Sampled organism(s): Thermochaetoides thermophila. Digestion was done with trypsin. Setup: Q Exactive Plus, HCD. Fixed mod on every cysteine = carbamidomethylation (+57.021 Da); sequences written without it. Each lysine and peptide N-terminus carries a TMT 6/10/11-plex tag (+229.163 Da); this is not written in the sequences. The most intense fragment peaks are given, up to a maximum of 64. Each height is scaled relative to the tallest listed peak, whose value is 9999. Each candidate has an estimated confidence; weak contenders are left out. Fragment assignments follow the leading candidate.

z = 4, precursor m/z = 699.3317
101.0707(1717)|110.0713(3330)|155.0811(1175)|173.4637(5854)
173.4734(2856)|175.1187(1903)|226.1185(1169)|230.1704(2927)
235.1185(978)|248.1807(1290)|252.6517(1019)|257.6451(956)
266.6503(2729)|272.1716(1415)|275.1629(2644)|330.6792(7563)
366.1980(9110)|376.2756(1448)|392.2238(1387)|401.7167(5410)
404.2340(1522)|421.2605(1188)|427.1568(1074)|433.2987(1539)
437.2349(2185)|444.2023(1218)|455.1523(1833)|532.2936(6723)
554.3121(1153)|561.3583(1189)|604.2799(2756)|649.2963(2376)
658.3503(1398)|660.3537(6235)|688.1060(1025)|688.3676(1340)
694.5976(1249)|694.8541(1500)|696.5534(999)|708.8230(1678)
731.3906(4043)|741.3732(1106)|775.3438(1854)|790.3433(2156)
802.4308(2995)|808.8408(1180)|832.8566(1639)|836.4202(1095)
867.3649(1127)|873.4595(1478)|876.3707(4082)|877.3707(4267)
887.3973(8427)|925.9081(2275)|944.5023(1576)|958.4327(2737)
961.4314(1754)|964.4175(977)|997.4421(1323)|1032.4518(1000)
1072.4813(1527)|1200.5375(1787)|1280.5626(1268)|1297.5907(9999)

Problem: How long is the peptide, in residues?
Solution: The peptide is 26 residues long.

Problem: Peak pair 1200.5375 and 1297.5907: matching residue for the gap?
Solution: gap=97.0532; residue=proline (P); residue mass=97.0528

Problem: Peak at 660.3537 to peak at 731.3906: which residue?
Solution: Observed difference: 71.0369. Matching residue: alanine (A). Residue mass: 71.0371.

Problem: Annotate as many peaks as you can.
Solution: 175.1187 = y1 | 604.2799 = y5 | 790.3433 = y7 | 887.3973 = y8 | 444.2023 = y8++ | 958.4327 = y9 | 1072.4813 = y10 | 1200.5375 = y12 | 1297.5907 = y13 | 649.2963 = y13++ | 775.3438 = y15++ | 832.8566 = y16++ | 876.3707 = y17++ | 925.9081 = y18++ | 961.4314 = y19++ | 1032.4518 = y21++ | 404.2340 = b2 | 532.2936 = b3 | 660.3537 = b4 | 731.3906 = b5 | 802.4308 = b6 | 873.4595 = b7 | 944.5023 = b8 | 1280.5626 = y13-NH3 | 708.8230 = y14-H2O++ | 867.3649 = y17-H2O++ | 155.0811 = internal PG | 226.1185 = internal PGA | 235.1185 = internal HP | 455.1523 = internal SN[+0.9840]DH | 101.0707 = Imm-Q | 110.0713 = Imm-H | 230.1704 = intact tag

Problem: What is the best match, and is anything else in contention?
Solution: SSQQAAAAVSN[+0.9840]DHPGANAPGESNNNR
ID confidence: confident, 98%

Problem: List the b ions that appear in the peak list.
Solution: b2, b3, b4, b5, b6, b7 and b8.

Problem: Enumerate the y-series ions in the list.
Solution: y1, y5, y7, y8, y9, y10, y12, y13, y15, y16, y17, y18, y19 and y21.

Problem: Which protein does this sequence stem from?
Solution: EDC4-like protein pdc1 beta-propeller domain-containing protein (CTHT_0007720, G0RYS4, Chaetomium thermophilum), residues 1094 to 1119.